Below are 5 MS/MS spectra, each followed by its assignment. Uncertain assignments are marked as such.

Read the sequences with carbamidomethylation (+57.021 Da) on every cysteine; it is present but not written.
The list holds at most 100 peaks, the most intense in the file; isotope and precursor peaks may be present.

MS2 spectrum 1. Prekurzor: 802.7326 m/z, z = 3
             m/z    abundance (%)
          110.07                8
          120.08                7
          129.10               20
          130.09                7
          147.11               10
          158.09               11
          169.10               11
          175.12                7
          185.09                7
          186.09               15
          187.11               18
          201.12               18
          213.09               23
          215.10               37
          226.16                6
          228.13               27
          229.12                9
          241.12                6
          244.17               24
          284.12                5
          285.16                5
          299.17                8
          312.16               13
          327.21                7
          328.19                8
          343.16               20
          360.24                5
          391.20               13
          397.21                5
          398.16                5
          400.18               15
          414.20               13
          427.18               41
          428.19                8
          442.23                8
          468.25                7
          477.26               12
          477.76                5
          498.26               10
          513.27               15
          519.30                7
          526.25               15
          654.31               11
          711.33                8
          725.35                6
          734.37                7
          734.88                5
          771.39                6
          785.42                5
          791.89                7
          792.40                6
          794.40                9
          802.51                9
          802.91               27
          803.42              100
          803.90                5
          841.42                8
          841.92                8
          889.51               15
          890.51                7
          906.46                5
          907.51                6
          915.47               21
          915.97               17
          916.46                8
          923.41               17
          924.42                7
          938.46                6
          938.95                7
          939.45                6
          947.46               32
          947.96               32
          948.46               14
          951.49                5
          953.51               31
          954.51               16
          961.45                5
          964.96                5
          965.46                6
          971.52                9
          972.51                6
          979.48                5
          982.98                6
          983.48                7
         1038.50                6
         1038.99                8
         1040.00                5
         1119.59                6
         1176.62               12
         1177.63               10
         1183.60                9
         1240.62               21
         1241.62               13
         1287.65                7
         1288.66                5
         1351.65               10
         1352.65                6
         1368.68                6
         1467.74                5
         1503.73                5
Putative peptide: VDINAPDVDVQGPDW[Oxidation]HLKM[Oxidation]PK
Certainty: 0.75
Not ruled out: another sequence or form (confidence 0.25)
Precursor neutral mass: 2405.176 Da
Fragment matches: Imm-H (110.07), y1-H2O (129.10), y1-NH3 (130.09), y1 (147.11), a2 (187.11), b2 (215.10), y2-H2O (226.16), y2 (244.17), internal APD (284.12), internal VQG (285.16), internal INA (299.17), internal PDV (312.16), y3-CH4SO (327.21), b3 (328.19), internal DIN (343.16), y3 (391.20), internal DVQG (400.18), internal DINA (414.20), internal PDVD (427.18), internal PDVD isotope (428.19), b4 (442.23), b5 (513.27), y4 (519.30), internal PDVDV (526.25), internal PDVDVQ (654.31), b7 (725.35), y12 2+ (734.37), y12 2+ isotope (734.88), y13 2+ (791.89), y13 2+ isotope (792.40), y14 2+ (841.42), y14 2+ isotope (841.92), y16-CH4SO 2+ (915.47), y16-CH4SO 2+ isotope (915.97), y16-CH4SO 2+ 2nd isotope (916.46), y16-H2O 2+ (938.46), y16 2+ (947.46), y16 2+ isotope (947.96), y16 2+ 2nd isotope (948.46), y7 (971.52), y7 isotope (972.51), y17 2+ (982.98), y17 2+ isotope (983.48), y9-CH4SO (1119.59), y10-CH4SO (1176.62), y10-CH4SO isotope (1177.63), y9 (1183.60), y10 (1240.62), y10 isotope (1241.62), y11-NH3 (1351.65), y11-NH3 isotope (1352.65), y11 (1368.68), y12 (1467.74)

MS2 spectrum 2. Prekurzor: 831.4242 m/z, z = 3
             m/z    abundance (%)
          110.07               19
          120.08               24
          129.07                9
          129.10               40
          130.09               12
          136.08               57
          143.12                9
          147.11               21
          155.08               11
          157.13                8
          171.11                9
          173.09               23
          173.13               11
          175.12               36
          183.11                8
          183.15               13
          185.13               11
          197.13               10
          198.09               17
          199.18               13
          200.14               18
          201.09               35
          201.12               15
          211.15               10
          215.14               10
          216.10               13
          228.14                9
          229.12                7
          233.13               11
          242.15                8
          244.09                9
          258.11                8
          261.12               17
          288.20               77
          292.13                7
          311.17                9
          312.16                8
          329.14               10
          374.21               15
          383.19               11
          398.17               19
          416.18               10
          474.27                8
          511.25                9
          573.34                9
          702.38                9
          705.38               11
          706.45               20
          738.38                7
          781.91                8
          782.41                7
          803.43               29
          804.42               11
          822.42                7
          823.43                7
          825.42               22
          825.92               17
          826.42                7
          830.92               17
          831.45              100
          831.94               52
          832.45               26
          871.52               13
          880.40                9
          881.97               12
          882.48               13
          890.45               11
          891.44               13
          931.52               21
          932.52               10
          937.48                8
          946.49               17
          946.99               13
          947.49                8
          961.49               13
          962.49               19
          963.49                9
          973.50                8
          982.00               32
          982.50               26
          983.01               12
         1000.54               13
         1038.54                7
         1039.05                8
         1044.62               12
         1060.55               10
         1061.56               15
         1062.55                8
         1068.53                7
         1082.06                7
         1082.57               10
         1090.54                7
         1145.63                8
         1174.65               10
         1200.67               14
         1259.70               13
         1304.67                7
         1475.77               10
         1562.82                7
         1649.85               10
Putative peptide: AEQSIAELSSSENTLKTEVADLR at M+1
Certainty: 0.99
Precursor neutral mass: 2491.251 Da (M+1 peak)
Fragment matches: a2 (173.09), y1 (175.12), b2 (201.09), y4-NH3 2+ (229.12), y2 (288.20), b3 (329.14), b4-H2O (398.17), b4 (416.18), y4 (474.27), b5-H2O (511.25), y5 (573.34), y6 (702.38), y13 2+ (738.38), y14 2+ (781.91), y14 2+ isotope (782.41), y7 (803.43), y15 2+ (825.42), y16 2+ (881.97), y16 2+ isotope (882.48), y8 (931.52), y8 isotope (932.52), y17-H2O 2+ (937.48), y17 2+ (946.49), y17 2+ isotope (946.99), y17 2+ 2nd isotope (947.49), y18-NH3 2+ (973.50), y18 2+ (982.00), y18 2+ isotope (982.50), y18 2+ 2nd isotope (983.01), y19 2+ (1038.54), y19 2+ isotope (1039.05), y9 (1044.62), y20 2+ (1082.06), y20 2+ isotope (1082.57), y11 (1259.70), y13 (1475.77), y14 (1562.82), y15 (1649.85)

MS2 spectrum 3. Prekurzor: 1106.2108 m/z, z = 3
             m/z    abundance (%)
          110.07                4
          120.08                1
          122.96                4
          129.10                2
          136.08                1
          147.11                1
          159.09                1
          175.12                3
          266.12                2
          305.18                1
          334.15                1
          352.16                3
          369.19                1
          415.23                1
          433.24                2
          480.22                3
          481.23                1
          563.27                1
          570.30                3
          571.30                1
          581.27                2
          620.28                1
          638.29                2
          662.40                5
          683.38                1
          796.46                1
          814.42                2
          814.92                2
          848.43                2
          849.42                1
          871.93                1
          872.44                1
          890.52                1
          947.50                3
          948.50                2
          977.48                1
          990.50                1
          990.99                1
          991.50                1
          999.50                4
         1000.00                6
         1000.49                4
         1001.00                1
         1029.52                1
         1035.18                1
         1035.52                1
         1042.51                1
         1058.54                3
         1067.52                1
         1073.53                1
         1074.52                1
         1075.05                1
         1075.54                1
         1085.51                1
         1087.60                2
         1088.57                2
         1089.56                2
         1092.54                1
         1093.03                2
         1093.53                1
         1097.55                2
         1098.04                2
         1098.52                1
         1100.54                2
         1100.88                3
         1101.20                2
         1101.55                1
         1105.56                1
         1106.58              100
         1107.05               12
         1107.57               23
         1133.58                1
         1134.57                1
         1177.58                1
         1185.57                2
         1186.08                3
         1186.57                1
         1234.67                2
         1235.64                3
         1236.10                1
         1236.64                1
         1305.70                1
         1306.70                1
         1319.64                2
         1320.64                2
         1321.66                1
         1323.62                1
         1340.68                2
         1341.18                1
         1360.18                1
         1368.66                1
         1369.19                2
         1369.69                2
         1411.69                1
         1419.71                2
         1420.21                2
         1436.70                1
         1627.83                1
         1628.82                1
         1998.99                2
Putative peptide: VDHQTGPIVWGEPGTN[Deamidated]GQHAFYQLIHQGTK
Certainty: 0.75
Not ruled out: VDHQTGPIVWGEPGTNGQHAFYQ[Deamidated]LIHQGTK (confidence 0.20)
These differ only in where the modification sits.
Precursor neutral mass: 3315.611 Da
Fragment matches, assuming the first: Imm-H (110.07), Imm-F (120.08), y1-H2O (129.10), Imm-Y (136.08), y1 (147.11), Imm-W (159.09), internal HQ (266.12), y3 (305.18), b3-H2O (334.15), b3 (352.16), y4-H2O (415.23), y4 (433.24), b4 (480.22), b4 isotope (481.23), b5-H2O (563.27), y5 (570.30), y5 isotope (571.30), b5 (581.27), b6-H2O (620.28), b6 (638.29), y6 (683.38), y7 (796.46), y14 2+ (814.42), y14 2+ isotope (814.92), b8 (848.43), y15 2+ (871.93), y15 2+ isotope (872.44), b9 (947.50), b9 isotope (948.50), y18-H2O 2+ (990.50), y18-NH3 2+ (990.99), y18-NH3 2+ isotope (991.50), y18 2+ (999.50), y18 2+ isotope (1000.00), y18 2+ 2nd isotope (1000.49), y18 2+ 3rd isotope (1001.00), y9 (1087.60), y20 2+ (1092.54), parent-NH3 3+ (1100.54), parent-NH3 3+ isotope (1100.88), parent-NH3 3+ 2nd isotope (1101.20), b10 (1133.58), y21 2+ (1185.57), y21 2+ isotope (1186.08), y21 2+ 2nd isotope (1186.57), y10 (1234.67), y11 (1305.70), y11 isotope (1306.70), b12 (1319.64), b12 isotope (1320.64), b12 2nd isotope (1321.66), y25-NH3 2+ (1360.18), y14 (1627.83), y14 isotope (1628.82)

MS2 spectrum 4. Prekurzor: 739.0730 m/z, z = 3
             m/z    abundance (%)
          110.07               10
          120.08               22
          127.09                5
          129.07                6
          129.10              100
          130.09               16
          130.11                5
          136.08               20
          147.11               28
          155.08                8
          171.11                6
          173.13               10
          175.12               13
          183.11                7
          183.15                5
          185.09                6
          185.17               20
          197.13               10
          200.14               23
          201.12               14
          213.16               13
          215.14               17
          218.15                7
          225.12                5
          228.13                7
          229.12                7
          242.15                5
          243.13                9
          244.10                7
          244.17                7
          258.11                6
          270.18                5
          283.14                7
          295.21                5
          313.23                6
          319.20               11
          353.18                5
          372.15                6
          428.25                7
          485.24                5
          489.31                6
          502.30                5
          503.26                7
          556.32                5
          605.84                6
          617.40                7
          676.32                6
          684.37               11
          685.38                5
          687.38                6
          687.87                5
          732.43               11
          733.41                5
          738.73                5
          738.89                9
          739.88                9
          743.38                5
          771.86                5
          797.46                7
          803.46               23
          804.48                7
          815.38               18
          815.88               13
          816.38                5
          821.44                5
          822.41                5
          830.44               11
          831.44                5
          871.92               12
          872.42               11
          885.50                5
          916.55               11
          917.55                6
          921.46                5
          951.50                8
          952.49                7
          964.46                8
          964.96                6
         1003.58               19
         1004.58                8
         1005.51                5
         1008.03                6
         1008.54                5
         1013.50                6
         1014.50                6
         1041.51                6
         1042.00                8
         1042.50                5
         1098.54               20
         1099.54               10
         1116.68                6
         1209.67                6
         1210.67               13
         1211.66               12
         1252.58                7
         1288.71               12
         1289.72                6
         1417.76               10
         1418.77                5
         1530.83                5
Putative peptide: AKLDGAQLEGDLSLADKAVTAK at M+1
Certainty: 0.99
Precursor neutral mass: 2214.197 Da (M+1 peak)
Fragment matches: y1-H2O (129.10), y1-NH3 (130.09), y1-H2O isotope (130.11), y1 (147.11), b2-NH3 (183.11), b2 (200.14), y2-NH3 (201.12), y2 (218.15), internal DGA (244.10), b3-H2O (295.21), b3 (313.23), y3 (319.20), b4 (428.25), y5 (489.31), y10 2+ (502.30), b6 (556.32), y6 (617.40), b7 (684.37), y7 (732.43), b8 (797.46), y8 (803.46), y16-NH3 2+ (821.44), y9 (916.55), y9 isotope (917.55), y19 2+ (951.50), y10 (1003.58), y10 isotope (1004.58), y20 2+ (1008.03), b11 (1098.54), b11 isotope (1099.54), y11 (1116.68), y13 (1288.71), y13 isotope (1289.72), y14 (1417.76), y14 isotope (1418.77), y15 (1530.83)

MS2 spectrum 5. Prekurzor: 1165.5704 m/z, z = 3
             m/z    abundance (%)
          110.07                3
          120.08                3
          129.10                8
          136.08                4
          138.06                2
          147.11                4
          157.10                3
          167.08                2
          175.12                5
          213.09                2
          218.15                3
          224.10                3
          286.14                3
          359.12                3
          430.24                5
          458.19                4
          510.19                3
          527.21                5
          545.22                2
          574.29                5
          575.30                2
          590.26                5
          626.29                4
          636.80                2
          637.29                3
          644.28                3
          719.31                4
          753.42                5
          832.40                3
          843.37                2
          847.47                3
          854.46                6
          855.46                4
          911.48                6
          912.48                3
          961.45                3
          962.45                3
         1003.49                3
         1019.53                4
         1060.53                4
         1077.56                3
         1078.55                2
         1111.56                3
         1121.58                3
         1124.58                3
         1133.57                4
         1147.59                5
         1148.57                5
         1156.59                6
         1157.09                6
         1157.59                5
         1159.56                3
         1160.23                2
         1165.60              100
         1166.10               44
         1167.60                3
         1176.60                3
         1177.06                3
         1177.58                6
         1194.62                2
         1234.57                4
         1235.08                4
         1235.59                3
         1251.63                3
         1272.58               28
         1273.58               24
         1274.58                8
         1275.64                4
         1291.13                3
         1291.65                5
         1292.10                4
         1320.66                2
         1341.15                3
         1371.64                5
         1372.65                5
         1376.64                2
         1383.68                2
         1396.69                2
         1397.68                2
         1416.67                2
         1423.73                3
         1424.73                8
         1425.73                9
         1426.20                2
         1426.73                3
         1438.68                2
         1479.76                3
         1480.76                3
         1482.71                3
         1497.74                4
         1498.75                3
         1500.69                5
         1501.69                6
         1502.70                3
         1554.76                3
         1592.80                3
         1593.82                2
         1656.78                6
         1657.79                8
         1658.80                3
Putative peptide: GDADVSVPKLEGDLTGPSVGVEVPDVELECPDAK at M+1
Certainty: 0.99
Precursor neutral mass: 3493.689 Da (M+1 peak)
Fragment matches: y1-H2O (129.10), y1 (147.11), y2 (218.15), internal ADV (286.14), b4 (359.12), b5 (458.19), b6-H2O (527.21), b6 (545.22), y5 (590.26), b7-H2O (626.29), y11 2+ (636.80), b7 (644.28), y6 (719.31), y7 (832.40), y8 (961.45), y8 isotope (962.45), b11 (1111.56), parent-NH3 3+ (1159.56), y11 (1272.58), y11 isotope (1273.58), y11 2nd isotope (1274.58), y12 (1371.64), y12 isotope (1372.65), b14 (1396.69), y27-H2O 2+ (1416.67), y27 2+ (1425.73), b15-H2O (1479.76), b15-H2O isotope (1480.76), y13-H2O (1482.71), b15 (1497.74), b15 isotope (1498.75), y13 (1500.69), y13 isotope (1501.69), y13 2nd isotope (1502.70), b16 (1554.76), y15 (1656.78), y15 isotope (1657.79), y15 2nd isotope (1658.80)

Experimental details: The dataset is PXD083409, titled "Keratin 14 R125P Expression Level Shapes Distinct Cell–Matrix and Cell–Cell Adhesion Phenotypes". In terms of species, the sample is from Homo sapiens. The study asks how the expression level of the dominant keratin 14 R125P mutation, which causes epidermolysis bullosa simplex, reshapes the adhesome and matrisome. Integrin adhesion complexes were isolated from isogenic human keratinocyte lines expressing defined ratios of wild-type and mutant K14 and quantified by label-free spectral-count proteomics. The sample: material: integrin adhesion complexes from keratinocytes; time: 72 h culture; extract: DTBP-crosslinked integrin adhesion complex isolation, in-gel trypsin digestion. Protease for the digest: trypsin. For these measurements the instrument was Q Exactive HF.